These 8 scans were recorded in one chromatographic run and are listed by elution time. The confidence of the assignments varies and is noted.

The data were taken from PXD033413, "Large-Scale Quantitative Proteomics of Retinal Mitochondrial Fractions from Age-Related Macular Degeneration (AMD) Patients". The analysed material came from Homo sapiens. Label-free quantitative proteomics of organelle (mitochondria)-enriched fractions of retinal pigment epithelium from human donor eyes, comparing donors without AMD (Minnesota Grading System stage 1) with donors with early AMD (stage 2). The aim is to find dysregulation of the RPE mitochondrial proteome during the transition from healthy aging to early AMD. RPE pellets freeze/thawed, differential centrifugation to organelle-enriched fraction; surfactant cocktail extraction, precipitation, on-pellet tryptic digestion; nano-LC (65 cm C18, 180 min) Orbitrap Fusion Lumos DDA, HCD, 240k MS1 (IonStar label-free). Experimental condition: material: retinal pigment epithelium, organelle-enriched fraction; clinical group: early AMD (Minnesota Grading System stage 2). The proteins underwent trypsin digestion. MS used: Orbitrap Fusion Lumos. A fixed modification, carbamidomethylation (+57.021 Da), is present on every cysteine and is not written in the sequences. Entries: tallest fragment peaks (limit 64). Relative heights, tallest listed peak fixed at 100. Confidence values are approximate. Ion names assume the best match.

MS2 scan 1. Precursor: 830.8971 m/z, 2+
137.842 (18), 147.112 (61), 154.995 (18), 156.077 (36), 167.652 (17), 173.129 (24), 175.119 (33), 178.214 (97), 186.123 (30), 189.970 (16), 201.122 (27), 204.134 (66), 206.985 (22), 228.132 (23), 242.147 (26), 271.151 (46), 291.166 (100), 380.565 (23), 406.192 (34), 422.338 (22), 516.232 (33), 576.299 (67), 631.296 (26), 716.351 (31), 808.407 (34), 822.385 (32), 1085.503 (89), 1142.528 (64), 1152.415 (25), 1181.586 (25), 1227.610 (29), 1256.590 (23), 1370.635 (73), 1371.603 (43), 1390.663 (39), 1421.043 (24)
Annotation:
| m/z | ion |
|---|---|
| 147.112 | y(1) |
| 173.129 | internal IS-CO |
| 186.123 | y(2)-H2O |
| 201.122 | internal IS |
| 204.134 | y(2) |
| 271.151 | b(2) |
| 291.166 | y(3) |
| 406.192 | y(4) |
| 576.299 | y(6) |
| 822.385 | precursor-NH3^2 |
| 1085.503 | b(9) |
| 1142.528 | b(10) |
| 1370.635 | b(12) |
| 1390.663 | y(13) |
Top candidate: NRPTS[Formyl]ISWDGLDSGK
P(correct): 0.35
Alternative assignments: NRPTSIS[Formyl]WDGLDSGK (0.35); NRPT[Formyl]SISWDGLDSGK (0.15)

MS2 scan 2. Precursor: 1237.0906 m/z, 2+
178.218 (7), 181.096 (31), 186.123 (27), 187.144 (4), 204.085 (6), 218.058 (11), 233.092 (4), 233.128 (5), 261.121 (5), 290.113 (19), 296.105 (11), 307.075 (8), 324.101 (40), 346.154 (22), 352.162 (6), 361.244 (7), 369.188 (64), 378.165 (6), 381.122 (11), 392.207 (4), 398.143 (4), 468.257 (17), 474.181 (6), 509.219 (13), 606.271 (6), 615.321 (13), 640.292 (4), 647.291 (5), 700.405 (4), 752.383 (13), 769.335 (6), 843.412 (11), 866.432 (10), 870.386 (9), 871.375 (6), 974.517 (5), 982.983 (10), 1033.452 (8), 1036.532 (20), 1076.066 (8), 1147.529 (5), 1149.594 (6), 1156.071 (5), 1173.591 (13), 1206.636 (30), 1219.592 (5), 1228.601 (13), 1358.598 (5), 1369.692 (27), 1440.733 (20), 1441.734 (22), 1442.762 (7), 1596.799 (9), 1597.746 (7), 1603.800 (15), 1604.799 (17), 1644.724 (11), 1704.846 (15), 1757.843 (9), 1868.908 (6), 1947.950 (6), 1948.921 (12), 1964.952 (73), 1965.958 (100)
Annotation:
| m/z | ion |
|---|---|
| 186.123 | internal GK |
| 218.058 | internal CG |
| 233.128 | internal PY-CO |
| 261.121 | internal PY |
| 296.105 | a(2) |
| 324.101 | b(2) |
| 346.154 | internal CGK |
| 352.162 | y(3)-NH3 |
| 369.188 | y(3) |
| 381.122 | b(3) |
| 468.257 | y(4) |
| 509.219 | b(4) |
| 606.271 | b(5) |
| 615.321 | y(5) |
| 752.383 | y(6) |
| 769.335 | b(6) |
| 866.432 | y(7) |
| 870.386 | b(7) |
| 982.983 | y(17)^2 |
| 1033.452 | b(8) |
| 1036.532 | y(9) |
| 1206.636 | y(11) |
| 1369.692 | y(12) |
| 1440.733 | y(13) |
| 1441.734 | y(13) 13C |
| 1603.800 | y(14) |
| 1604.799 | y(14) 13C |
| 1704.846 | y(15) |
| 1947.950 | y(17)-NH3 |
| 1964.952 | y(17) |
| 1965.958 | y(17) 13C |
Top candidate: YCGKPYTYAYGLGLNHFVPD[Dehydrated]R
P(correct): 0.80
Alternative assignments: none close

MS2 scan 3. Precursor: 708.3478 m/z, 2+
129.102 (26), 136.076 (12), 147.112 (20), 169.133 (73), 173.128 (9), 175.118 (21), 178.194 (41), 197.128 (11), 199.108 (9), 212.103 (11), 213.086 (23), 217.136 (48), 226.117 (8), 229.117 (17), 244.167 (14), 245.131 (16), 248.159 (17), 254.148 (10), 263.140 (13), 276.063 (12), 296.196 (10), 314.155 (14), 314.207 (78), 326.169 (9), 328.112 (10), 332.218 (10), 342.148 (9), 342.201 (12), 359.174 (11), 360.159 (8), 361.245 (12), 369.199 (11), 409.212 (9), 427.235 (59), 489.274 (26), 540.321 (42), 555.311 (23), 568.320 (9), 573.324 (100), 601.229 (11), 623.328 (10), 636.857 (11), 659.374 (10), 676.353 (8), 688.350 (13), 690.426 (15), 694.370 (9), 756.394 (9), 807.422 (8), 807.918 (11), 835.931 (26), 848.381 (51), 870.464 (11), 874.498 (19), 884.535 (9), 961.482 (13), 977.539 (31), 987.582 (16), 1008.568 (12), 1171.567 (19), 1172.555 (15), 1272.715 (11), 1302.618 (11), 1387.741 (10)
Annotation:
| m/z | ion |
|---|---|
| 129.102 | y(1)-H2O |
| 147.112 | y(1) |
| 217.136 | a(2) |
| 245.131 | b(2) |
| 248.159 | y(2) |
| 314.155 | a(3) |
| 326.169 | internal PDL |
| 328.112 | internal DPD |
| 342.148 | b(3) |
| 361.245 | y(3) |
| 540.321 | a(5) |
| 555.311 | y(5)-H2O |
| 568.320 | b(5) |
| 573.324 | y(5) |
| 688.350 | y(6) |
| 848.381 | y(7) |
| 1171.567 | y(10) |
| 1302.618 | y(11) |
Top candidate: IMN[Ammonia-loss]LICDPDLTK
P(correct): 0.65
Alternative assignments: none close

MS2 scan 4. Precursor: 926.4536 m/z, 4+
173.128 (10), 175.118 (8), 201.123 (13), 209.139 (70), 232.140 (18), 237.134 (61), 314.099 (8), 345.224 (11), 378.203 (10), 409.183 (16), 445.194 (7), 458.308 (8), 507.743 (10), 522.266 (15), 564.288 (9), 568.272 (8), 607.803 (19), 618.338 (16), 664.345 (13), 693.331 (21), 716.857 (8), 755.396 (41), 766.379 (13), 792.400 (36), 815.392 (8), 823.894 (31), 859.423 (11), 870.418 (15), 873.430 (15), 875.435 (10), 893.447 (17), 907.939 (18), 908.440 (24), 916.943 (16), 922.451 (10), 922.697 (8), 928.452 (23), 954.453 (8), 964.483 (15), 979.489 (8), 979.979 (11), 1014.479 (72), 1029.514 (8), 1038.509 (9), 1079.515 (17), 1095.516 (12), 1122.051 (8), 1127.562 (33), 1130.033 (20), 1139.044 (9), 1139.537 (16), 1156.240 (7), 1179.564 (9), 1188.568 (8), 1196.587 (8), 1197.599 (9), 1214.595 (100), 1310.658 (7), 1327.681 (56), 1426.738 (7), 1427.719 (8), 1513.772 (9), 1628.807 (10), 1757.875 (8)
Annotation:
| m/z | ion |
|---|---|
| 173.128 | internal VT-CO |
| 175.118 | y(1) |
| 201.123 | internal VT |
| 209.139 | a(2) |
| 232.140 | y(2) |
| 237.134 | b(2) |
| 345.224 | y(3) |
| 378.203 | y(6)^2 |
| 409.183 | b(4) |
| 445.194 | internal SIED |
| 458.308 | y(4) |
| 507.743 | y(9)^2 |
| 522.266 | b(5) |
| 564.288 | y(10)^2 |
| 607.803 | y(11)^2 |
| 618.338 | y(5) |
| 664.345 | y(12)^2 |
| 693.331 | b(7) |
| 755.396 | y(6) |
| 766.379 | b(16)^2 |
| 792.400 | b(8) |
| 823.894 | b(17)^2 |
| 859.423 | b(26)^3 |
| 870.418 | y(7) |
| 873.430 | b(18)^2 |
| 875.435 | y(25)^3 |
| 893.447 | b(9) |
| 907.939 | b(19)-H2O^2 |
| 908.440 | b(19)-NH3^2 |
| 916.943 | b(19)^2 |
| 964.483 | b(10) |
| 979.489 | y(18)^2 |
| 1014.479 | y(9) |
| 1079.515 | b(11) |
| 1095.516 | b(22)^2 |
| 1122.051 | y(21)^2 |
| 1127.562 | y(10) |
| 1130.033 | b(23)-H2O^2 |
| 1139.044 | b(23)^2 |
| 1139.537 | b(23)^2 13C |
| 1156.240 | y(34)^3 |
| 1179.564 | b(24)-H2O^2 |
| 1188.568 | b(24)^2 |
| 1196.587 | y(11)-H2O |
| 1197.599 | y(11)-H2O 13C |
| 1214.595 | y(11) |
| 1310.658 | y(12)-NH3 |
| 1327.681 | y(12) |
| 1426.738 | y(13) |
| 1513.772 | y(14) |
| 1628.807 | y(15) |
Top candidate: HVGDLGNVTADKD[Dehydrated]GVADVSIEDSVISLSGDHCIIGR
P(correct): 0.80
Alternative assignments: none close

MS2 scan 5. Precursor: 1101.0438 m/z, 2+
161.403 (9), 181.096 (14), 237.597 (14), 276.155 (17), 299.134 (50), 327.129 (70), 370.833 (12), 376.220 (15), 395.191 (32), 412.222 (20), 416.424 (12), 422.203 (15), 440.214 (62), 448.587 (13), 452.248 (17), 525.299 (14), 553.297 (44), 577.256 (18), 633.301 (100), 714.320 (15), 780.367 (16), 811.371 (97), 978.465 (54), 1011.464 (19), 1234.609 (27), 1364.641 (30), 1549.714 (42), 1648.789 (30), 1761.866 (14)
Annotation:
| m/z | ion |
|---|---|
| 276.155 | y(2) |
| 299.134 | a(4) |
| 327.129 | b(4) |
| 422.203 | b(5)-H2O |
| 440.214 | b(5) |
| 525.299 | a(6) |
| 553.297 | b(6) |
| 577.256 | y(4) |
| 714.320 | y(5) |
| 811.371 | y(6) |
| 1364.641 | y(10) |
| 1549.714 | y(12) |
| 1648.789 | y(13) |
| 1761.866 | y(14) |
Top candidate: TD[Dehydrated]GALLVNAMFFKPHWDEK
P(correct): 0.65
Alternative assignments: T[Dehydrated]DGALLVNAMFFKPHWDEK (0.25)

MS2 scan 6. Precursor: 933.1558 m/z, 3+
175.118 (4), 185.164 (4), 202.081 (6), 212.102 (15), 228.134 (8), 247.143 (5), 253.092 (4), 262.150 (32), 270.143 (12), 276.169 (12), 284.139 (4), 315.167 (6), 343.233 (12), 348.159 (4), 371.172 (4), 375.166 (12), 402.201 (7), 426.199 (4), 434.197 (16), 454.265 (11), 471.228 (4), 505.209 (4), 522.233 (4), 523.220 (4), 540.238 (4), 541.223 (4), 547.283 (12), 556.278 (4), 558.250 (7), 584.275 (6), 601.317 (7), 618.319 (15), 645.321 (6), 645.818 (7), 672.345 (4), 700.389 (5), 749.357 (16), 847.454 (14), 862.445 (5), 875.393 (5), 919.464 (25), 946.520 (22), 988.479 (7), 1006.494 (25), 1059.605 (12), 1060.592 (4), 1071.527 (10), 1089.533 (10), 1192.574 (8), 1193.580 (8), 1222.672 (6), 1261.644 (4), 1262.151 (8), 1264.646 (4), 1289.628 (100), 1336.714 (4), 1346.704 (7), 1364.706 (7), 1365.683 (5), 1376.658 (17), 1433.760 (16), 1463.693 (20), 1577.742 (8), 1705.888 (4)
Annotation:
| m/z | ion |
|---|---|
| 276.169 | b(2) |
| 343.233 | y(3) |
| 375.166 | internal PNY |
| 454.265 | y(4)-H2O |
| 547.283 | b(9)^2 |
| 601.317 | y(5) |
| 700.389 | y(6) |
| 847.454 | y(7) |
| 946.520 | y(8) |
| 1059.605 | y(9) |
| 1222.672 | y(10) |
| 1261.644 | y(22)^2 |
| 1262.151 | y(22)^2 13C |
| 1336.714 | y(11) |
| 1346.704 | b(12)-H2O |
| 1364.706 | b(12) |
| 1433.760 | y(12) |
Top candidate: FKPSYVHSFGLTPNYIVFVET[Formyl]PVK
P(correct): 0.40
Alternative assignments: none close

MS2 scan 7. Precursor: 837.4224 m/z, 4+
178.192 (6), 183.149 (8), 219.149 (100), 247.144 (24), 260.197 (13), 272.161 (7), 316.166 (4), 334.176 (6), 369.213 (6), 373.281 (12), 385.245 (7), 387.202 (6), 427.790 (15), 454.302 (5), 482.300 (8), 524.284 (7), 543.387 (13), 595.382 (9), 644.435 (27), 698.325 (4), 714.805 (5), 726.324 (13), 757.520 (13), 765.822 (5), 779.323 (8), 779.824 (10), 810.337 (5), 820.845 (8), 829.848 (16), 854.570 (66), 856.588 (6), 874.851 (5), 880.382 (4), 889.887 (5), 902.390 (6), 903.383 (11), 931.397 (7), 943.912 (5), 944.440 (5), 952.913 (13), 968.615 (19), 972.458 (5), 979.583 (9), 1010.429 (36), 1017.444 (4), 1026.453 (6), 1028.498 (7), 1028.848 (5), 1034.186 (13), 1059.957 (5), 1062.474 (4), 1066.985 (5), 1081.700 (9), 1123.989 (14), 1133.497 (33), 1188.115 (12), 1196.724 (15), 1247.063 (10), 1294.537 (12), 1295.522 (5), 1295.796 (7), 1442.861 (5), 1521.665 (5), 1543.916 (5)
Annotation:
| m/z | ion |
|---|---|
| 219.149 | a(2) |
| 247.144 | b(2) |
| 260.197 | y(2) |
| 272.161 | internal SAI |
| 316.166 | b(3)-H2O |
| 334.176 | b(3) |
| 369.213 | internal PLTG |
| 373.281 | y(3) |
| 385.245 | internal LTGI |
| 387.202 | b(4)-H2O |
| 427.790 | y(8)^2 |
| 482.300 | internal PLTGI |
| 543.387 | y(5) |
| 595.382 | internal PLTGII |
| 644.435 | y(6) |
| 757.520 | y(7) |
| 854.570 | y(8) |
| 902.390 | b(16)^2 |
| 943.912 | b(17)-H2O^2 |
| 952.913 | b(17)^2 |
| 968.615 | y(9) |
| 972.458 | b(9) |
| 1017.444 | b(18)-H2O^2 |
| 1026.453 | b(18)^2 |
| 1034.186 | y(28)^3 |
| 1066.985 | b(19)-H2O^2 |
| 1081.700 | y(10) |
| 1133.497 | b(20)^2 |
| 1188.115 | y(21)^2 |
| 1196.724 | y(11) |
| 1247.063 | b(22)^2 |
| 1295.796 | y(12) |
| 1442.861 | y(13) |
| 1543.916 | y(14) |
Top candidate: FVSAIEGMHPNQED[Dehydrated]HETFVDINPLTGIILK
P(correct): 0.70
Alternative assignments: FVSAIEGMHPNQE[Dehydrated]DHETFVDINPLTGIILK (0.05); FVSAIEGMHPNQEDHE[Dehydrated]TFVDINPLTGIILK (0.05)

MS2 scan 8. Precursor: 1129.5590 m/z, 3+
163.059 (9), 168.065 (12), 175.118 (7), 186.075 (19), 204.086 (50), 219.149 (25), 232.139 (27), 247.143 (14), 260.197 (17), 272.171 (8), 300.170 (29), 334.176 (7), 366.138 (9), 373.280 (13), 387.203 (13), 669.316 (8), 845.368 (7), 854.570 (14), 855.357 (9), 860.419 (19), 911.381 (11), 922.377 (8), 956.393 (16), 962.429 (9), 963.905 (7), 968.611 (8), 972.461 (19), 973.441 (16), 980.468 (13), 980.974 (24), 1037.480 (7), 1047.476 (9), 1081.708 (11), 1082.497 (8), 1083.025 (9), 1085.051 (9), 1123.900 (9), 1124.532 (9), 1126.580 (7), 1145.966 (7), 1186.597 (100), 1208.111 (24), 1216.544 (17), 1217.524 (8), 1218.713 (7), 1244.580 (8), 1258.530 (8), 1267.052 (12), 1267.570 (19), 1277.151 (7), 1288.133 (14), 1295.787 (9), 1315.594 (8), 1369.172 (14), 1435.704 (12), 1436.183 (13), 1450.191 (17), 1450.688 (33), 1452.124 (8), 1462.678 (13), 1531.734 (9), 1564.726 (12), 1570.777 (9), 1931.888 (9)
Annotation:
| m/z | ion |
|---|---|
| 219.149 | a(2) |
| 247.143 | b(2) |
| 260.197 | y(2) |
| 334.176 | b(3) |
| 373.280 | y(3) |
| 387.203 | b(4)-H2O |
| 854.570 | y(8) |
| 968.611 | y(9) |
| 972.461 | b(9) |
| 1081.708 | y(10) |
| 1123.900 | precursor-NH3^3 |
| 1208.111 | y(21)^2 |
| 1218.713 | y(11) |
| 1258.530 | b(22)-NH3^2 |
| 1267.052 | b(22)^2 |
| 1315.594 | b(23)^2 |
| 1570.777 | y(28)^2 |
Top candidate: FVSAIEGMHPNQEDHETFVDINPLTGIILK with a sodium ion in place of a proton (+21.982 Da); the site is not settled
P(correct): 0.40
Alternative assignments: none close